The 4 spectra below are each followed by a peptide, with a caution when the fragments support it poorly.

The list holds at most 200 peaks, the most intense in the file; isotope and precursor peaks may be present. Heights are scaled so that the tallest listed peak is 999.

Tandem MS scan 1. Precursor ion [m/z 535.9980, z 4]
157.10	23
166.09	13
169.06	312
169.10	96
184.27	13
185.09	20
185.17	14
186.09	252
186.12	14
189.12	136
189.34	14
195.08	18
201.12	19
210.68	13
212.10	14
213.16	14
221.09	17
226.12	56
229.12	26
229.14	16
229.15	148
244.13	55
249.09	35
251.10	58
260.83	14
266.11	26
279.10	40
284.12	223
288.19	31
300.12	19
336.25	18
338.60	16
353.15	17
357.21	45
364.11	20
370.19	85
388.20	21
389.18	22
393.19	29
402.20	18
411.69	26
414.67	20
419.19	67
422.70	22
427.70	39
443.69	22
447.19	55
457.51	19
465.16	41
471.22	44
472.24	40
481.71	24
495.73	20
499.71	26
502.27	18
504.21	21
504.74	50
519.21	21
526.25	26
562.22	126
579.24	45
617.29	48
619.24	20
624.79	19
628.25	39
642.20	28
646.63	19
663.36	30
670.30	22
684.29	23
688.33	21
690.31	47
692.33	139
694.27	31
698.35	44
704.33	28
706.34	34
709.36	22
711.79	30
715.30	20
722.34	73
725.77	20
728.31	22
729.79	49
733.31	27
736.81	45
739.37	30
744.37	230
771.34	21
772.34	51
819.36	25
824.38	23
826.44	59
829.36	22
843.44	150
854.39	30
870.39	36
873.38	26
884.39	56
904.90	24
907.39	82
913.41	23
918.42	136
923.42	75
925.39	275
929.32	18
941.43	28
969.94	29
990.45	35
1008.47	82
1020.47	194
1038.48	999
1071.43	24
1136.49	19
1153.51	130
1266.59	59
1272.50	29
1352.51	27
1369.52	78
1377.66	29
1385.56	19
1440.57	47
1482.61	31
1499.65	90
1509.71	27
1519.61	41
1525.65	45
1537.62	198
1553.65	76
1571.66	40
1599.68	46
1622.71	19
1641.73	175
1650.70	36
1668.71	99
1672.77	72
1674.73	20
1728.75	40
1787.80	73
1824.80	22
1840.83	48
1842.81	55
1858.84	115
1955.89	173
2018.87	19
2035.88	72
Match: unknown
Measured neutral mass: 2139.963 Da

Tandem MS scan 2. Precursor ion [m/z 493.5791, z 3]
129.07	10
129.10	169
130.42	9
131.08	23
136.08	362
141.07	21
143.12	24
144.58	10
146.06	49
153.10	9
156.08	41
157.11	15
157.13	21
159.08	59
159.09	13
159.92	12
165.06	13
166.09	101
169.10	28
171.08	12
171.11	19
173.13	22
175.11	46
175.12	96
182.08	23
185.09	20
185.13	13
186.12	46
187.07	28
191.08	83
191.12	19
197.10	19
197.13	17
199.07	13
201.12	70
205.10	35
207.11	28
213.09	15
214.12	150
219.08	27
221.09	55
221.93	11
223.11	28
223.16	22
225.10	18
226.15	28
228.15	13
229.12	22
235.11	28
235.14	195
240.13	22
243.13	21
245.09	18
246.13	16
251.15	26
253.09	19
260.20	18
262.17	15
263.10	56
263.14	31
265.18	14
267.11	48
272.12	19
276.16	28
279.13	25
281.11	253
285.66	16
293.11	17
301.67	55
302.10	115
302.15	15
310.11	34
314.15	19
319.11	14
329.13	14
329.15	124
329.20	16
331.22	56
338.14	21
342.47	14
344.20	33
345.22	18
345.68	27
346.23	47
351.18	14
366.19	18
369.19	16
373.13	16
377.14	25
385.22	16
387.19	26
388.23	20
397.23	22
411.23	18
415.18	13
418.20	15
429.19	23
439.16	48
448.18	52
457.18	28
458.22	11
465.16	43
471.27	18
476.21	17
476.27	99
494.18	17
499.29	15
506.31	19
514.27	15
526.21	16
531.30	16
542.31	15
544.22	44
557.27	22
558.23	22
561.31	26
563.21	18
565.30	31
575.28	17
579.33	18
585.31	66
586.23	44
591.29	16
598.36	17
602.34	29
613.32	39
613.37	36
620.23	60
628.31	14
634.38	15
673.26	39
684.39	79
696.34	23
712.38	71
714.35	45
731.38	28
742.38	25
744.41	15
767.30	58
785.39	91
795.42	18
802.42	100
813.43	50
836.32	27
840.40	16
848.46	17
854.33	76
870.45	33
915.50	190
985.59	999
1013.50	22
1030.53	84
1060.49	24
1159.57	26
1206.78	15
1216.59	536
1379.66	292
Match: VYGEDIAEAAERR
Confidence in the match: 99%
Error: -0.4 ppm
Matched intensity: 33%
Measured neutral mass: 1477.715 Da
Peptide ends: one end was not made by the enzyme
Order not shown by the fragments: A10-E11
Matched peaks: 136.08 = imm(Y); 157.11 = y1-H2O; 175.12 = y1; 235.14 = a2; 263.14 = b2; 272.12 = int(AEA); 301.67 = y5++; 302.10 = int(GED); 302.15 = b3-H2O; 331.22 = y2; 366.19 = y6++; 415.18 = int(GEDI); 465.16 = int(YGED); 514.27 = y4-NH3; 531.30 = y4; 585.31 = y5-NH3; 602.34 = y5; 714.35 = y6-NH3; 731.38 = y6; 785.39 = y7-NH3; 802.42 = y7; 915.50 = y8; 1013.50 = y9-NH3; 1030.53 = y9; 1159.57 = y10; 1216.59 = y11; 1379.66 = y12

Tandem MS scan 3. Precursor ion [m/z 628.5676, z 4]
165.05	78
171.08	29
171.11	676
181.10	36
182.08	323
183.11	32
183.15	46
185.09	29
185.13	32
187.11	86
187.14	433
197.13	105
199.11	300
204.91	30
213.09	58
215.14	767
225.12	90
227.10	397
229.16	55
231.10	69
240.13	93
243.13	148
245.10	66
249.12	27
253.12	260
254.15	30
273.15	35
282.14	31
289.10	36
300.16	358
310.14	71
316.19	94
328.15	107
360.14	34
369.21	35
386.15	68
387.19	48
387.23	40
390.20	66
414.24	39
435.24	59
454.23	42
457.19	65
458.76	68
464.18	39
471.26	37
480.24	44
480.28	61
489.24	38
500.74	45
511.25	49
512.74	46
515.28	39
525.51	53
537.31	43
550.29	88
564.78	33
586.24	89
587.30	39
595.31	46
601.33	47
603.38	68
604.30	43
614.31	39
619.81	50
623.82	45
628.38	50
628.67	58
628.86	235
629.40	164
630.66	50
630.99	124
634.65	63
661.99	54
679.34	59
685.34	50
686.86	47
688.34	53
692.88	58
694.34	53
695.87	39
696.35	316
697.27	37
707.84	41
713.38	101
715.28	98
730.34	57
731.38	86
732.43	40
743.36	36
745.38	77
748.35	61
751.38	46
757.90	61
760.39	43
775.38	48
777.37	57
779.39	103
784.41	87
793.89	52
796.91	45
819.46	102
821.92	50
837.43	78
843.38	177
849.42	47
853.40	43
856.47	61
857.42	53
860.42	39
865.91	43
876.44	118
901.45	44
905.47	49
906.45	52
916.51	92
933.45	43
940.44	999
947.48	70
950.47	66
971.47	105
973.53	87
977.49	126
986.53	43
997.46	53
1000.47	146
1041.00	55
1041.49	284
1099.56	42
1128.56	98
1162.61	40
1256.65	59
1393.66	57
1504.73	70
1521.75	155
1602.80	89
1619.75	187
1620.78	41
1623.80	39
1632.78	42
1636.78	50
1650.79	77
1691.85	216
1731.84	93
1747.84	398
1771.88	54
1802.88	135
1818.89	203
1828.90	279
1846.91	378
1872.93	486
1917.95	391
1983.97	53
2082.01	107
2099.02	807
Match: GLELPETEEEKKKFEEDKVAY
Confidence in the match: 99%
Error: -0.6 ppm
Matched intensity: 26%
Measured neutral mass: 2510.241 Da
Peptide ends: one end was not made by the enzyme
Order not shown by the fragments: P5-E6, K18-V19
Matched peaks: 171.11 = b2; 182.08 = y1; 253.12 = y2; 282.14 = b3-H2O; 300.16 = b3; 310.14 = int(PET-H2O); 328.15 = int(PET); 360.14 = int(ETE); 387.19 = int(EEK); 414.24 = int(DKVA); 457.19 = int(PETE); 480.28 = y4; 515.28 = int(EEKK); 564.78 = y9++; 586.24 = int(PETEE); 595.31 = y5; 614.31 = y20++++; 692.88 = y11++; 715.28 = int(PETEEE); 821.92 = y13++; 853.40 = y7; 950.47 = b16-NH3++; 1000.47 = y8; 1041.00 = y17-H2O++; 1128.56 = y9; 1256.65 = y10; 1771.88 = y14; 1872.93 = y15; 1983.97 = y16-H2O; 2099.02 = y17

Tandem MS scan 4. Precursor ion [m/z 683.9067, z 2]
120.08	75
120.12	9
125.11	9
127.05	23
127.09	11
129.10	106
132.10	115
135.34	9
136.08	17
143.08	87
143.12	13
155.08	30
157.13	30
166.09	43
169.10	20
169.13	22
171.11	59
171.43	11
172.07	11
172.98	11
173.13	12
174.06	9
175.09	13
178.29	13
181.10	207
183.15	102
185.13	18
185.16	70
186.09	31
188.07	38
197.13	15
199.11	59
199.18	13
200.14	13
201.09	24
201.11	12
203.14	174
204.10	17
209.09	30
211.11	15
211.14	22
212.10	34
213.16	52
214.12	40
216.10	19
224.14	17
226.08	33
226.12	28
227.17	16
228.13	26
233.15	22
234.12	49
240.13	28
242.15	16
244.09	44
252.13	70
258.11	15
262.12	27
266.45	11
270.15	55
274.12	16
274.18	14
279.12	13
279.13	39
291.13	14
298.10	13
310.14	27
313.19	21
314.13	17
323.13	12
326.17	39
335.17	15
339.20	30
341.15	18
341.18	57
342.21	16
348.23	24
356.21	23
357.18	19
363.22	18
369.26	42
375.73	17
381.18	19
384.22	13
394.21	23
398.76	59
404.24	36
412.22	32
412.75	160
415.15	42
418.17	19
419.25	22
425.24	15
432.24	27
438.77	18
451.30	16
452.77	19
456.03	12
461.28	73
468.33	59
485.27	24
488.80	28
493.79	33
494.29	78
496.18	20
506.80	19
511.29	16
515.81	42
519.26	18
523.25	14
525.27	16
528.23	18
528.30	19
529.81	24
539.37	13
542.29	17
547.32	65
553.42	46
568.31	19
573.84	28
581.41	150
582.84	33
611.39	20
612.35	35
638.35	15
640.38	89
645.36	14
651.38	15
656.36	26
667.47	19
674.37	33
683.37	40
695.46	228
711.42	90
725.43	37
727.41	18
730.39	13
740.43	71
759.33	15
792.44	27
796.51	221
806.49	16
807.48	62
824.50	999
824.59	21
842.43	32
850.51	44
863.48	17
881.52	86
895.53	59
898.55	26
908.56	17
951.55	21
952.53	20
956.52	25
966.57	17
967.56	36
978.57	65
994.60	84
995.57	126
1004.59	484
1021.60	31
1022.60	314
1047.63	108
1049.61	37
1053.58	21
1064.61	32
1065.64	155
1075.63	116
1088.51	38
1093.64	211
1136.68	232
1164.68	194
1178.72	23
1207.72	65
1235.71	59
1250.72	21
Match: VLRVINEPTAAAL
Confidence in the match: 75%
Other contenders: VVRIINEPTAAAI (confidence 20%)
The evidence is split between these peptides.
Measured neutral mass: 1365.799 Da
Matched peaks for the first candidate: 132.10 = y1; 143.08 = int(AA); 171.11 = int(PT-CO); 181.10 = int(PT-H2O); 185.13 = y2-H2O; 185.16 = a2; 199.11 = int(PT); 200.14 = int(IN-CO); 203.14 = y2; 213.16 = b2; 214.12 = int(AAA); 216.10 = int(NE-CO); 226.08 = int(NE-H2O); 228.13 = int(IN); 244.09 = int(NE); 252.13 = int(PTA-H2O); 270.15 = int(PTA); 274.18 = y3; 323.13 = int(NEP-H2O); 341.15 = int(NEP); 341.18 = int(PTAA); 348.23 = b6++; 357.18 = int(INE); 369.26 = b3; 404.24 = b7-NH3++; 412.22 = int(PTAAA); 412.75 = b7++; 451.30 = b4-NH3; 452.77 = b8-NH3++; 461.28 = b8++; 468.33 = b4; 547.32 = b10++; 553.42 = a5; 573.84 = b11-H2O++; 581.41 = b5; 582.84 = b11++; 667.47 = a6; 695.46 = b6; 796.51 = a7; 806.49 = b7-H2O; 807.48 = b7-NH3; 824.50 = b7; 994.60 = a9; 1004.59 = b9-H2O; 1022.60 = b9; 1065.64 = a10; 1075.63 = b10-H2O; 1093.64 = b10; 1136.68 = a11; 1164.68 = b11; 1207.72 = a12; 1235.71 = b12; 1250.72 = y12-NH3

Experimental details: The sample was obtained from Caenorhabditis elegans. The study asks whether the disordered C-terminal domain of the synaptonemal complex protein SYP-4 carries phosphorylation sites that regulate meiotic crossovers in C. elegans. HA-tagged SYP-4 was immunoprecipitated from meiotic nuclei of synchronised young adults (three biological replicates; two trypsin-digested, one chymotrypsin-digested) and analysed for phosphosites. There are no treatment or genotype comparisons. Cleaved with chymotrypsin.